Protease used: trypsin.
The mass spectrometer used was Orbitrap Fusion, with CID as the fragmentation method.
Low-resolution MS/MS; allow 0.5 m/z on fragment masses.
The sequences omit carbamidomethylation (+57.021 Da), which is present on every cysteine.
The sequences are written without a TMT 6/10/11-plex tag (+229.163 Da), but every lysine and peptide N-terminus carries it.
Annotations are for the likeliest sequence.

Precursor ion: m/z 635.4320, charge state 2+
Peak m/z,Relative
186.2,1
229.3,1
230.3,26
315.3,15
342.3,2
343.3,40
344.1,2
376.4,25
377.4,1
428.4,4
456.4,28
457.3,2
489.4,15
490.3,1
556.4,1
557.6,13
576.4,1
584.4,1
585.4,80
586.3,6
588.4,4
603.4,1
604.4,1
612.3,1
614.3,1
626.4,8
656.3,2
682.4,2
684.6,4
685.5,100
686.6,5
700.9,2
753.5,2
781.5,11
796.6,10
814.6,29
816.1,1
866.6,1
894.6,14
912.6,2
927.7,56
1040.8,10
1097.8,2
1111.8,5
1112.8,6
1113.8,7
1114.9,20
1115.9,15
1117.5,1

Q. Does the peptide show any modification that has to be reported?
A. No, there is none to report.

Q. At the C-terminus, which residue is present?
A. K, that is, lysine.

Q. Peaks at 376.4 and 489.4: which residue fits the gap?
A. Delta = 113.0; match: leucine or isoleucine (L/I) (residue mass 113.1).

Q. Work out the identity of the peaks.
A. 315.3 = a1, 343.3 = b1, 376.4 = y1, 377.4 = y1 13C, 428.4 = a2, 456.4 = b2, 457.3 = b2 13C, 489.4 = y2, 490.3 = y2 13C, 626.4 = precursor-H2O 2+, 682.4 = y4-NH3, 684.6 = b4, 753.5 = a5, 781.5 = b5, 796.6 = y5-H2O, 814.6 = y5, 894.6 = b6, 927.7 = y6

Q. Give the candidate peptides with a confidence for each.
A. ILDIPLK [fairly confident]